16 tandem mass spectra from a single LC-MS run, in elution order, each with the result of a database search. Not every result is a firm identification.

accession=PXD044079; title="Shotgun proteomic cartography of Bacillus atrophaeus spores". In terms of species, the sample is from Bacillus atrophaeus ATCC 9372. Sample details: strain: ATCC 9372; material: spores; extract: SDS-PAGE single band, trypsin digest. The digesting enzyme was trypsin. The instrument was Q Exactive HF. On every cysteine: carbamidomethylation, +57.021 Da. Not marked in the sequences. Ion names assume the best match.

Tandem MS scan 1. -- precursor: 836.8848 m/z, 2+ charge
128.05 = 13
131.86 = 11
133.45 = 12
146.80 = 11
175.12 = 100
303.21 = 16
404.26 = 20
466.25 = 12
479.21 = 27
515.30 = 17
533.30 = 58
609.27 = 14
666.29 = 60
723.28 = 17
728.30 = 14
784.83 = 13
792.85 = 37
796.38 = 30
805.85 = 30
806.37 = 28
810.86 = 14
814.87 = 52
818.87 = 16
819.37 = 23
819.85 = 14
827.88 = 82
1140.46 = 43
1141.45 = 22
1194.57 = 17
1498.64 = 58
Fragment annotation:
- 175.12: y(1)
- 303.21: y(2)
- 404.26: y(3)
- 479.21: b(4)
- 515.30: y(4)-H2O
- 533.30: y(4)
- 827.88: parent-H2O 2+
- 1140.46: b(10)
- 1194.57: y(10)
- 1498.64: b(13)
Proposed peptide: LLDDSQTETDETKR, carrying a sodium ion in place of a proton (+21.982 Da) at an undetermined site, possible

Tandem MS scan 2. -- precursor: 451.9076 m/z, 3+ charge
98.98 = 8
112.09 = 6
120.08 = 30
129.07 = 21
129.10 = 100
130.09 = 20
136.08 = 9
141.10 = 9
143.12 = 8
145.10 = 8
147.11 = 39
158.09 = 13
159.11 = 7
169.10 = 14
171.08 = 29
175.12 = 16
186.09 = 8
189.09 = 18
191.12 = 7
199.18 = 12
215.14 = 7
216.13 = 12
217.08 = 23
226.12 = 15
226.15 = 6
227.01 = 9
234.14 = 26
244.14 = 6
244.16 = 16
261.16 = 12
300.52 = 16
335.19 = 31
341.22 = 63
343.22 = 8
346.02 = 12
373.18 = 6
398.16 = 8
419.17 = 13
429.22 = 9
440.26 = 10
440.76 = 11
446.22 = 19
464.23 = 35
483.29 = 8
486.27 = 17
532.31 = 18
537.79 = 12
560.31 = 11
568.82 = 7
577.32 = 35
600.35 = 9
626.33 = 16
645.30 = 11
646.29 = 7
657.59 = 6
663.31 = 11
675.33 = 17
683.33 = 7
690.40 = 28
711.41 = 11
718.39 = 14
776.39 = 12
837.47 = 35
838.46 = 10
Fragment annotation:
- 120.08: imm(F)
- 129.10: y(1)-H2O
- 130.09: y(1)-NH3
- 147.11: y(1)
- 189.09: a(2)
- 216.13: y(2)-H2O
- 217.08: b(2)
- 234.14: y(2)
- 335.19: y(3)
- 446.22: y(4)-H2O
- 464.23: y(4)
- 568.82: y(10) 2+
- 577.32: y(5)
- 626.33: y(11) 2+
- 645.30: b(6)-H2O
- 663.31: b(6)
- 690.40: y(6)
- 776.39: b(7)
- 837.47: y(7)
Proposed peptide: TDGNKFLIETSK isolated at M+1, confident
Elemental formula: C59H97N15O21 | Share of listed intensity explained: 48% | Bond coverage: 9 of 11 | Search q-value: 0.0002

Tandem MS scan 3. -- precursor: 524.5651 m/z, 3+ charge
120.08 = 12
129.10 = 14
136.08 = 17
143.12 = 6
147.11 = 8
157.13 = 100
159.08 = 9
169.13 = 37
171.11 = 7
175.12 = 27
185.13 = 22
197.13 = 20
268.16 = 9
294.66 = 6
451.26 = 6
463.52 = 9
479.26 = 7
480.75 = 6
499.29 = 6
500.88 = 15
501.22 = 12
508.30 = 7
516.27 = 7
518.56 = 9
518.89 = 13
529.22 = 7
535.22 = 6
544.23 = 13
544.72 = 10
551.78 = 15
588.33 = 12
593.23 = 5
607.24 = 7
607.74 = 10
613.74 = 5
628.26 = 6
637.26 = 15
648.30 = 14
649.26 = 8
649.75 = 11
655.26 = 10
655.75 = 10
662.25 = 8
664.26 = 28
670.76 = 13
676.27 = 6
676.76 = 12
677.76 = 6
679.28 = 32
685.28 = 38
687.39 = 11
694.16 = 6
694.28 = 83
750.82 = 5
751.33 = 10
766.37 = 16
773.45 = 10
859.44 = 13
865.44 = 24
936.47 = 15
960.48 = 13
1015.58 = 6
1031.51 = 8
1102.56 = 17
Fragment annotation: -
Proposed peptide: no peptide assigned

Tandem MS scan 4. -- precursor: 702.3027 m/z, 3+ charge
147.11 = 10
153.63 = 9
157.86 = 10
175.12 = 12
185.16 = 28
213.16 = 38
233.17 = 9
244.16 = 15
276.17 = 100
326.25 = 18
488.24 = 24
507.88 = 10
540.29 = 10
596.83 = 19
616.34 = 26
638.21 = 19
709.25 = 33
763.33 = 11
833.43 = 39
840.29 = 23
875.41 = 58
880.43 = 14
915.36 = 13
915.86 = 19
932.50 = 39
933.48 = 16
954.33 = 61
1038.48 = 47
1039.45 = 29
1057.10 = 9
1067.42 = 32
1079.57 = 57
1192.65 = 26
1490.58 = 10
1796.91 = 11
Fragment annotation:
- 175.12: y(1)
- 276.17: y(2)
- 488.24: y(4)
- 616.34: y(5)
- 638.21: b(5)
- 709.25: b(6)
- 840.29: b(7)
- 875.41: y(8)
- 915.36: b(16) 2+
- 915.86: b(16) 2+ isotope
- 954.33: b(8)
- 1038.48: y(9)
- 1067.42: b(9)
Proposed peptide: M(+15.99)TYED(-18.01)AMNLYGSDKPDTR, unlikely; M(+15.99)TYE(-18.01)DAMNLYGSDKPDTR, unlikely; M(+15.99)T(-18.01)YEDAMNLYGSDKPDTR, unlikely
Positional isomers that this scan does not fully resolve.

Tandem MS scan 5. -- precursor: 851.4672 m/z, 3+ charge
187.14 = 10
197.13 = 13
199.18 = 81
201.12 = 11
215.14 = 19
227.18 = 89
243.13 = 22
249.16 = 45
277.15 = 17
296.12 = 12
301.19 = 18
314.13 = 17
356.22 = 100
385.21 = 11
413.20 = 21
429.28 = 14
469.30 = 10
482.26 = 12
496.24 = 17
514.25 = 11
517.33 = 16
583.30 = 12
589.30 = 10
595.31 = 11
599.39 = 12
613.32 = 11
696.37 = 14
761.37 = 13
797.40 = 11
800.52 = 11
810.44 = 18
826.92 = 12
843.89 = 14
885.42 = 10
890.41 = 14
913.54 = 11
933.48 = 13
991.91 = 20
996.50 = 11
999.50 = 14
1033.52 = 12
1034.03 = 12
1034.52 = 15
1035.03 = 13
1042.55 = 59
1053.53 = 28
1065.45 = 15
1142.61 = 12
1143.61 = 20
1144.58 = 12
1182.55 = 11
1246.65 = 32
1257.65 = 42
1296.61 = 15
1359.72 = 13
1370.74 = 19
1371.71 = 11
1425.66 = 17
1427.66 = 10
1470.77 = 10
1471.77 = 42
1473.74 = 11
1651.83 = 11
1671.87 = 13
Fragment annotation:
- 187.14: int(TL-CO)
- 197.13: int(TL-H2O)
- 199.18: a(2)
- 201.12: int(VT)
- 215.14: int(TL)
- 227.18: b(2)
- 243.13: int(LE)
- 296.12: int(PSE-H2O)
- 301.19: y(3)
- 314.13: int(PSE)
- 356.22: b(3)
- 413.20: int(PSEV)
- 429.28: y(4)
- 469.30: b(4)
- 514.25: int(PSEVT)
- 599.39: y(6)
- 613.32: int(PSEVTV)
- 913.54: y(9)
- 1034.03: y(20)-NH3 2+
- 1042.55: y(20) 2+
- 1142.61: y(11)
- 1257.65: y(12)
- 1471.77: y(14)
- 1671.87: y(16)
Proposed peptide: LLEIPSEVTVTLN(+0.98)NDNTVAVKGPK, possible; LLEIPSEVTVTLNN(+0.98)DNTVAVKGPK, possible
Positional isomers that this scan does not fully resolve.

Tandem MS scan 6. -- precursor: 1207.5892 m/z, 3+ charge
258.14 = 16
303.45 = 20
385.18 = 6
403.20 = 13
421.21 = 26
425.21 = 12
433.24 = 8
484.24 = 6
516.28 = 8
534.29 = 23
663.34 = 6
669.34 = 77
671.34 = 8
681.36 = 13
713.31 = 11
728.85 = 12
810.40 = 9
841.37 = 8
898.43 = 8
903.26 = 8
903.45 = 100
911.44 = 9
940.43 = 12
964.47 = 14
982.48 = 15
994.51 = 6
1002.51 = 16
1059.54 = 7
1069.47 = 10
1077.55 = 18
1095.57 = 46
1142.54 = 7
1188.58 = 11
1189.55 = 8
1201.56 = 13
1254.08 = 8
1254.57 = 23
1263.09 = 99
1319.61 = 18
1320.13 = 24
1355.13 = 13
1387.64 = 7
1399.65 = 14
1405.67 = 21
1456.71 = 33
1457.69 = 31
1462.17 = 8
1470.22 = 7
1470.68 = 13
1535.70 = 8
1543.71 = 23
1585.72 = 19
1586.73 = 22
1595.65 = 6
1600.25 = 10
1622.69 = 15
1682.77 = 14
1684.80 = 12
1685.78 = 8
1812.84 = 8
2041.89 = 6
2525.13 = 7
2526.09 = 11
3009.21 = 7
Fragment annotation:
- 258.14: b(2)
- 403.20: b(3)-H2O
- 421.21: b(3)
- 425.21: y(3)
- 516.28: b(4)-H2O
- 534.29: b(4)
- 663.34: b(5)-H2O
- 669.34: y(5)
- 681.36: b(5)
- 728.85: y(13) 2+
- 810.40: b(6)
- 898.43: y(16)-NH3 2+
- 903.45: y(7)
- 911.44: b(7)
- 964.47: y(17) 2+
- 982.48: b(8)
- 1002.51: y(8)
- 1077.55: b(9)-H2O
- 1095.57: b(9)
- 1142.54: y(20) 2+
- 1188.58: y(10)
- 1201.56: parent-NH3 3+
- 1254.08: y(23)-H2O 2+
- 1254.57: y(23)-NH3 2+
- 1263.09: y(23) 2+
- 1319.61: y(24) 2+
- 1355.13: y(25) 2+
- 1399.65: y(12)
- 1405.67: y(26) 2+
- 1456.71: y(13)
- 1470.22: y(27) 2+
- 1543.71: y(28) 2+
- 1585.72: y(14)
- 1586.73: y(14) isotope
- 1600.25: y(29) 2+
- 1684.80: y(15)
- 1812.84: y(16)
- 2525.13: y(23)
Proposed peptide: EKYIFETALPGSLENDQVEGPNGEVPHPFSYR isolated at M+1, confident
Elemental formula: C163H239N41O53 | Share of listed intensity explained: 75% | Bond coverage: 20 of 31 | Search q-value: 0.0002

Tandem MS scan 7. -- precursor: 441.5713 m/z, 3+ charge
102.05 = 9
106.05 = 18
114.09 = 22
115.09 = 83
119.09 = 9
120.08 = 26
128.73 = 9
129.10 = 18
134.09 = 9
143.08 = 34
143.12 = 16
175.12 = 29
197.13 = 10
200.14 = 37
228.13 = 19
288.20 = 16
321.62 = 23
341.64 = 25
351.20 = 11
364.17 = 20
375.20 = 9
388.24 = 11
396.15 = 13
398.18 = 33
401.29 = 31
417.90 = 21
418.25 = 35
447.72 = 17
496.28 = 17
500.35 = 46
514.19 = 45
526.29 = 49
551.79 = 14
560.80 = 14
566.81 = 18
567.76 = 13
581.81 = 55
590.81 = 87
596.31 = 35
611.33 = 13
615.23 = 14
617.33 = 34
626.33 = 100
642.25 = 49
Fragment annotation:
- 102.05: imm(E)
- 115.09: a(2)
- 143.08: b(2)
- 175.12: y(1)
- 288.20: y(2)
- 351.20: y(9) 3+
- 401.29: y(3)
- 500.35: y(4)
- 526.29: y(9) 2+
- 581.81: y(10)-H2O 2+
- 590.81: y(10) 2+
- 617.33: y(11)-H2O 2+
- 626.33: y(11) 2+
Proposed peptide: AAESEALIVLLR with a calcium ion in place of two protons (+37.947 Da) (unlocalised), probable

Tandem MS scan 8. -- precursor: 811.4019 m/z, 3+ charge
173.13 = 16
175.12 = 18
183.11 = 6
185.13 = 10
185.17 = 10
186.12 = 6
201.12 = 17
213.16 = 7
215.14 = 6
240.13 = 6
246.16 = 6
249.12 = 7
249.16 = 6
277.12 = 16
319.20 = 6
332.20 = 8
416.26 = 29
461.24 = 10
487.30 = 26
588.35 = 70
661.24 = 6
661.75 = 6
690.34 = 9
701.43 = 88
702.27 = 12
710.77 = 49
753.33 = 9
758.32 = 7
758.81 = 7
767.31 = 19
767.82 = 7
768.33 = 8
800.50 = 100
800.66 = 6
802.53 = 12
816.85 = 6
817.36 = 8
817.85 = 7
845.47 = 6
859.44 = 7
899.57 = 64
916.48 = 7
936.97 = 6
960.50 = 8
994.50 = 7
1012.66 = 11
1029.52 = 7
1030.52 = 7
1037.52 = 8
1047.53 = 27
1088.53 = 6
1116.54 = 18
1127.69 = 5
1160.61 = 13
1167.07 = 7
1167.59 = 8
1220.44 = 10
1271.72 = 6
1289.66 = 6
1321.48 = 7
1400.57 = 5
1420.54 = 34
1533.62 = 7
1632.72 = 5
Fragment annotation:
- 173.13: a(2)
- 175.12: y(1)
- 183.11: b(2)-H2O
- 185.13: int(IA)
- 185.17: int(IV-CO)
- 201.12: b(2)
- 213.16: int(IV)
- 215.14: int(IT)
- 240.13: b(3)-H2O
- 246.16: y(2)
- 416.26: y(4)
- 487.30: y(5)
- 588.35: y(6)
- 701.43: y(7)
- 800.50: y(8)
- 899.57: y(9)
- 936.97: y(18) 2+
- 1012.66: y(10)
- 1037.52: y(20) 2+
- 1116.54: y(22) 2+
- 1127.69: y(11)
- 1167.07: y(23) 2+
- 1271.72: y(13)
- 1420.54: b(14)
- 1533.62: b(15)
- 1632.72: b(16)
Proposed peptide: VTGTSNYEDTAGSDIVVITAGIAR, carrying a sodium ion in place of a proton (+21.982 Da) at an undetermined site, probable

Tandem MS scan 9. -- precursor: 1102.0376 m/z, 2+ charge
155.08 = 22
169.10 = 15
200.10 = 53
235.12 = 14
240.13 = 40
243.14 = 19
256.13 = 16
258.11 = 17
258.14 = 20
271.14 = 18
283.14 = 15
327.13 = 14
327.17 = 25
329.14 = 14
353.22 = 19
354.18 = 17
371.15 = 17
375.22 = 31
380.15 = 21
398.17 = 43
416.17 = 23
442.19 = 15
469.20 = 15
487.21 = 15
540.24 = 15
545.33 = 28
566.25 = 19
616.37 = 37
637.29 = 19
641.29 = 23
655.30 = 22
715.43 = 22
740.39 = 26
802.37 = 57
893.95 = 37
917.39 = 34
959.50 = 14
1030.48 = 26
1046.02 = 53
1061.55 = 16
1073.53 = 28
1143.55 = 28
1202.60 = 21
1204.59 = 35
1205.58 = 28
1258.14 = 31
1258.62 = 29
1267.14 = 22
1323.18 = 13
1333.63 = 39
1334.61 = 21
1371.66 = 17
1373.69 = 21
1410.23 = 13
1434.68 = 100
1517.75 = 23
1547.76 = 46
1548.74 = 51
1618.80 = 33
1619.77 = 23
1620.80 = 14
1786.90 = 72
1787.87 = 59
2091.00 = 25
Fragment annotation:
- 200.10: int(GAA)
- 240.13: int(PAA)
- 256.13: int(ASP)
- 258.11: b(3)
- 258.14: y(2)-H2O
- 327.17: int(AASP)
- 329.14: b(4)
- 353.22: int(PAAL)
- 375.22: y(3)
- 398.17: b(5)-H2O
- 416.17: b(5)
- 545.33: y(5)
- 566.25: b(7)-H2O
- 616.37: y(6)
- 637.29: b(8)-H2O
- 655.30: b(8)
- 715.43: y(7)
- 893.95: y(17) 2+
- 959.50: y(9)
- 1073.53: y(10)
- 1204.59: y(11)
- 1333.63: y(12)
- 1434.68: y(13)
- 1547.76: y(14)
- 1618.80: y(15)
- 1786.90: y(17)
Proposed peptide: EGAASPAALTEMNDEVAGLVEK isolated at M+1, confident
Elemental formula: C92H152N24O36S | Share of listed intensity explained: 48% | Bond coverage: 14 of 21 | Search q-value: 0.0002

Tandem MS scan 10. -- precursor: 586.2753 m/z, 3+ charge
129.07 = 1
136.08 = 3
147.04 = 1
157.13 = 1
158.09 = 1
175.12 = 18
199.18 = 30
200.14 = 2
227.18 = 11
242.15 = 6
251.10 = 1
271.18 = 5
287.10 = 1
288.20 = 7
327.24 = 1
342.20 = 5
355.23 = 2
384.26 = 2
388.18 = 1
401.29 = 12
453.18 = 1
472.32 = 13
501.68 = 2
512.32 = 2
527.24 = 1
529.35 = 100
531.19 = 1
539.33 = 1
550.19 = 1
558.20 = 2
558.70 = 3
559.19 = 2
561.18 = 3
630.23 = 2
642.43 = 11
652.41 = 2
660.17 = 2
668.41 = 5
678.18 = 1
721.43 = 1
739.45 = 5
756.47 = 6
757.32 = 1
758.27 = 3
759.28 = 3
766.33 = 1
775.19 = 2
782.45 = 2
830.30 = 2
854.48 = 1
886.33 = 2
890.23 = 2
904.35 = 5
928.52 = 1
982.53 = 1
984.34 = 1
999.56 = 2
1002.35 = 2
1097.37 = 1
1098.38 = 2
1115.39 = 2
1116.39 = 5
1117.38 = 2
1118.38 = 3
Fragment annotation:
- 129.07: int(AG)
- 136.08: imm(Y)
- 158.09: y(1)-NH3
- 175.12: y(1)
- 199.18: a(2)
- 227.18: b(2)
- 242.15: int(IGA)
- 271.18: y(2)-NH3
- 287.10: int(GDN)
- 288.20: y(2)
- 342.20: b(3)
- 355.23: int(IGAL)
- 384.26: y(3)-NH3
- 401.29: y(3)
- 472.32: y(4)
- 512.32: y(5)-NH3
- 529.35: y(5)
- 642.43: y(6)
- 739.45: y(7)-NH3
- 756.47: y(7)
- 854.48: y(8)-NH3
- 928.52: y(9)
- 982.53: y(10)-NH3
- 999.56: y(10)
- 1097.37: b(10)-H2O
- 1115.39: b(10)
Proposed peptide: LLDYAEAGDNIGALLR plus an iron(III) ion in place of three protons (+52.911 Da), site not determined, probable

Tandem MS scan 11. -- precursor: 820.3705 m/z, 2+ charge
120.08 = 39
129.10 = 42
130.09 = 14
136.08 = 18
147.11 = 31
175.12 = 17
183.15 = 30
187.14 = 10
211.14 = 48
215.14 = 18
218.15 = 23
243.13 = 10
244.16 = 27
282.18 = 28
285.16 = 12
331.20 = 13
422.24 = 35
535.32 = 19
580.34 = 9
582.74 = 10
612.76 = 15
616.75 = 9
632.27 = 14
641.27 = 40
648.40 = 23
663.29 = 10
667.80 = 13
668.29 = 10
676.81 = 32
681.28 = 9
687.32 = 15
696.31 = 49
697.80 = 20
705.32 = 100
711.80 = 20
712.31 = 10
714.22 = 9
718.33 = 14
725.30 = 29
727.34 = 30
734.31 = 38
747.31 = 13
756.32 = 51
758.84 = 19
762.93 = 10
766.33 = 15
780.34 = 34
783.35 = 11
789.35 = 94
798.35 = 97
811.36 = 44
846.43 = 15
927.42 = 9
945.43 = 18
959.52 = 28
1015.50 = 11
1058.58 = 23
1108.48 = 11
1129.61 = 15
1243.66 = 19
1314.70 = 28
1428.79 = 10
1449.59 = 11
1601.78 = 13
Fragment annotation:
- 120.08: imm(F)
- 129.10: y(1)-H2O
- 130.09: y(1)-NH3
- 136.08: imm(Y)
- 147.11: y(1)
- 218.15: y(2)
- 422.24: y(4)
- 535.32: y(5)
- 648.40: y(6)
- 667.80: y(12)-H2O 2+
- 668.29: y(12)-NH3 2+
- 676.81: y(12) 2+
- 718.33: y(13)-H2O 2+
- 727.34: y(13) 2+
- 811.36: parent-H2O 2+
- 927.42: y(9)-H2O
- 945.43: y(9)
- 1108.48: y(10)
Proposed peptide: ADTPFYSGDLLGFAK, carrying a calcium ion in place of two protons (+37.947 Da) at an undetermined site, probable

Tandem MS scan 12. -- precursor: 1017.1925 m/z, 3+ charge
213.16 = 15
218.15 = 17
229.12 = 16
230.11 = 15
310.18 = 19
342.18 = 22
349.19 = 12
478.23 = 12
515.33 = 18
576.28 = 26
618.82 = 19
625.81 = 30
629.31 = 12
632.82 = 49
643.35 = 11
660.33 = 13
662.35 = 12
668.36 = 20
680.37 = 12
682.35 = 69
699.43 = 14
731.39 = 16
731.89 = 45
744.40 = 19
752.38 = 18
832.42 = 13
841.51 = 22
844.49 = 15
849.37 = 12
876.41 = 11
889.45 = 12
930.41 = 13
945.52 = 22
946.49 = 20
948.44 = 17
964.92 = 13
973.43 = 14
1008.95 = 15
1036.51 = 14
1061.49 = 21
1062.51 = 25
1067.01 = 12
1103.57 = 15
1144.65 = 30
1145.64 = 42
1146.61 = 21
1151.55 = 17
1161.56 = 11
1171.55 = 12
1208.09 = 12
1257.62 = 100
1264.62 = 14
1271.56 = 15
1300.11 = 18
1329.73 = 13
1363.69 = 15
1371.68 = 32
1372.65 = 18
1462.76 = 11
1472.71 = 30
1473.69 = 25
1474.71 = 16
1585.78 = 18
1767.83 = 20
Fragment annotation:
- 213.16: int(IV)
- 229.12: b(2)
- 310.18: y(2)
- 576.28: b(10) 2+
- 629.31: y(11) 2+
- 632.82: b(11) 2+
- 643.35: y(5)
- 662.35: b(6)-H2O
- 680.37: b(6)
- 682.35: b(12) 2+
- 731.89: b(13) 2+
- 744.40: y(6)
- 946.49: y(8)
- 1061.49: y(9)
- 1151.55: b(10)
- 1257.62: y(11)
- 1264.62: b(11)
- 1363.69: b(12)
- 1371.68: y(12)
- 1462.76: b(13)
- 1472.71: y(13)
- 1585.78: y(14)
Proposed peptide: DIVKHSPDCVIVVLTNPVDAMTYAVYK isolated at M+2, probable
Elemental formula: C137H219N33O41S2 | Share of listed intensity explained: 45% | Bond coverage: 14 of 26 | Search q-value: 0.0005

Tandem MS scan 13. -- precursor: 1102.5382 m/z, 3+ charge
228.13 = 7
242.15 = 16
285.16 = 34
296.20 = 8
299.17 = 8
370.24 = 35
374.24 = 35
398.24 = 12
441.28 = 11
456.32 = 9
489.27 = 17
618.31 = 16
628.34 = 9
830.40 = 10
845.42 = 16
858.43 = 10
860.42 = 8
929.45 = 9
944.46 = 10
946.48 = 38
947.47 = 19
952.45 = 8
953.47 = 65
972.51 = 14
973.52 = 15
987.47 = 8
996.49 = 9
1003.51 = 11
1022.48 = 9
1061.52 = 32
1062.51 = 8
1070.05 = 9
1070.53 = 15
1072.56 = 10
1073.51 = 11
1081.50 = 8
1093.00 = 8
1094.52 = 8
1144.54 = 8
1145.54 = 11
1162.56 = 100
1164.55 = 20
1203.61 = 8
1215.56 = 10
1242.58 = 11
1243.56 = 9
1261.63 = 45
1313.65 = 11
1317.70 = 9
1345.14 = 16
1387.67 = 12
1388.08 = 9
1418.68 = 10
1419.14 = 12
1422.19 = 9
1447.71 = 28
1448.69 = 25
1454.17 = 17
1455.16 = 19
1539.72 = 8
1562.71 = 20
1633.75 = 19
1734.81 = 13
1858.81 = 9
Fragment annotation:
- 228.13: b(3)
- 242.15: int(GIA)
- 285.16: b(4)
- 370.24: a(5)
- 374.24: y(4)
- 398.24: b(5)
- 489.27: y(5)
- 618.31: y(6)
- 845.42: y(8)
- 858.43: b(10)
- 929.45: b(19) 2+
- 946.48: y(9)
- 987.47: y(18)-H2O 2+
- 996.49: y(18) 2+
- 1022.48: b(20) 2+
- 1061.52: y(10)
- 1144.54: y(11)-H2O
- 1145.54: y(11)-NH3
- 1162.56: y(11)
- 1215.56: y(22)-NH3 2+
- 1261.63: y(12)
- 1313.65: b(14)
- 1345.14: y(25) 2+
- 1418.68: y(26) 2+
- 1422.19: y(27)-CH4SO 2+
- 1447.71: y(13)
- 1454.17: y(27) 2+
- 1562.71: y(14)
- 1633.75: y(15)
- 1734.81: y(16)
Proposed peptide: AGVGIAM(+15.99)GNAQDIVKETADWVTDTNIEDGVAK isolated at M+1, confident
Elemental formula: C140H226N38O52S | Share of listed intensity explained: 59% | Bond coverage: 19 of 31 | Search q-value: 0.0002

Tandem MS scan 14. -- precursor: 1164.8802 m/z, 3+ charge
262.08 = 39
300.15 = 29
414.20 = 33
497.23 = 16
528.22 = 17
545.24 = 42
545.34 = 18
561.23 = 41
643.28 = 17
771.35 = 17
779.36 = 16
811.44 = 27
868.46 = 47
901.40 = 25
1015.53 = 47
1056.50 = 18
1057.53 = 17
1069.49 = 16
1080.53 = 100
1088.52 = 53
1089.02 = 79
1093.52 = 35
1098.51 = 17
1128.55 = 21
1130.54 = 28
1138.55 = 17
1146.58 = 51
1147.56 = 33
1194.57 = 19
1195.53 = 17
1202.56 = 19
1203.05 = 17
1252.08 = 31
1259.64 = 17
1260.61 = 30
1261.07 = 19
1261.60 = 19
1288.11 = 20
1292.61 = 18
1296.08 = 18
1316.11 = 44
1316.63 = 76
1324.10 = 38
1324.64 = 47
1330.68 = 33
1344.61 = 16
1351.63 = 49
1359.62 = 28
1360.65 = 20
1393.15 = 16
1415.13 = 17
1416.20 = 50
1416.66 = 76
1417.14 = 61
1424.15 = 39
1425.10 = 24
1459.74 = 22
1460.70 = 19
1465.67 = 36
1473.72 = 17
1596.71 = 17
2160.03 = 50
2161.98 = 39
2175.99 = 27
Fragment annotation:
- 300.15: b(3)
- 414.20: b(4)
- 497.23: b(5)-CH4SO
- 545.34: y(4)
- 561.23: b(5)
- 643.28: b(6)-NH3
- 771.35: b(7)-H2O
- 811.44: y(6)
- 868.46: y(7)
- 1015.53: y(8)
- 1080.53: y(18) 2+
- 1128.55: y(9)-H2O
- 1146.58: y(9)
- 1194.57: y(20) 2+
- 1252.08: y(21) 2+
- 1259.64: y(10)
- 1316.11: y(23) 2+
- 1330.68: y(11)
- 1351.63: y(24) 2+
- 1459.74: y(12)
- 1465.67: y(26) 2+
- 2160.03: y(18)
Proposed peptide: DAINM(+15.99)VEAGADEVPEETMLEAIMFGHEEIKR isolated at M+2, probable; DAINMVEAGADEVPEETM(+15.99)LEAIMFGHEEIKR isolated at M+2, unlikely
Positional isomers that this scan does not fully resolve.
Elemental formula: C148H236N38O53S3 | Share of listed intensity explained: 38% | Bond coverage: 16 of 30 | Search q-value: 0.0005

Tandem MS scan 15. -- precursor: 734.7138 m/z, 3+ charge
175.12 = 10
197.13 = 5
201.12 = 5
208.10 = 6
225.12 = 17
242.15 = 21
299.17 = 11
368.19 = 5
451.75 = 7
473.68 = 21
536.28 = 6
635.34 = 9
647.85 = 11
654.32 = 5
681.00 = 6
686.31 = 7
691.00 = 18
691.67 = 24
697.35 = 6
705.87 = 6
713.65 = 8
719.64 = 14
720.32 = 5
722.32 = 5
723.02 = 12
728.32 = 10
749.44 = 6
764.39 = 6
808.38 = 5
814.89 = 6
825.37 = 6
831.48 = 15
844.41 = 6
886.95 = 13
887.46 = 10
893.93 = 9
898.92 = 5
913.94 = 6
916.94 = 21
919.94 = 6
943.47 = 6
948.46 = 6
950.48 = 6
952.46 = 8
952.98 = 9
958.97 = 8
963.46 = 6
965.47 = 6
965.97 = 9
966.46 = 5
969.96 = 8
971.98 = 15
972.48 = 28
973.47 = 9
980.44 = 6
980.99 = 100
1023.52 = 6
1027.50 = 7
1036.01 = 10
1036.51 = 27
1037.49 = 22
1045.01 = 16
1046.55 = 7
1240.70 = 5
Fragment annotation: -
Proposed peptide: unassigned

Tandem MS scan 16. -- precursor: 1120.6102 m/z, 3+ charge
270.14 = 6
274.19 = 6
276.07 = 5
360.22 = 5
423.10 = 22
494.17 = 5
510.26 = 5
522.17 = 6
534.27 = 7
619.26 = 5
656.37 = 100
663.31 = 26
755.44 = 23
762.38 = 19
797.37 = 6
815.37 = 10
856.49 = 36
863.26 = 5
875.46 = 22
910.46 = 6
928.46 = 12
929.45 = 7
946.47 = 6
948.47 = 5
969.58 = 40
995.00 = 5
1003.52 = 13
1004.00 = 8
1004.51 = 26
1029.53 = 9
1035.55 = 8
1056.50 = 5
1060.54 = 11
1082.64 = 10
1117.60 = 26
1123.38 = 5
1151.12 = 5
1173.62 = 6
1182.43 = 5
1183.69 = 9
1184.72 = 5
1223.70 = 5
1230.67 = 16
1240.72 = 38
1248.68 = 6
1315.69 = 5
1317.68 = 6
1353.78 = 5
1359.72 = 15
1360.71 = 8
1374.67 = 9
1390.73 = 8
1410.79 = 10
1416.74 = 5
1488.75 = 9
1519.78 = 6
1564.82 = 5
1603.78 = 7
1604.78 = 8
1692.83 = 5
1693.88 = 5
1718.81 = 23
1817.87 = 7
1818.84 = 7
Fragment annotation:
- 270.14: b(3)-H2O
- 360.22: y(4)
- 619.26: b(6)
- 656.37: y(8)
- 755.44: y(9)
- 815.37: b(8)-H2O
- 856.49: y(10)
- 928.46: b(9)-H2O
- 946.47: b(9)
- 969.58: y(11)
- 995.00: b(18)-NH3 2+
- 1003.52: b(18) 2+
- 1082.64: y(12)
- 1183.69: y(13)
- 1223.70: y(14)-NH3
- 1240.72: y(14)
- 1315.69: b(12)
- 1416.74: b(13)
Proposed peptide: SSISEDLTIIKQTFEQQGIGTLLTVPGAAGGVK isolated at M+1, possible; SSISEDLTIIKQTFEQ(+0.98)QGIGTLLTVPGAAGGVK, unlikely; SSISEDLTIIKQTFEQQ(+0.98)GIGTLLTVPGAAGGVK, unlikely
A deamidated peptide is hard to tell from a heavier isotope of the unmodified one.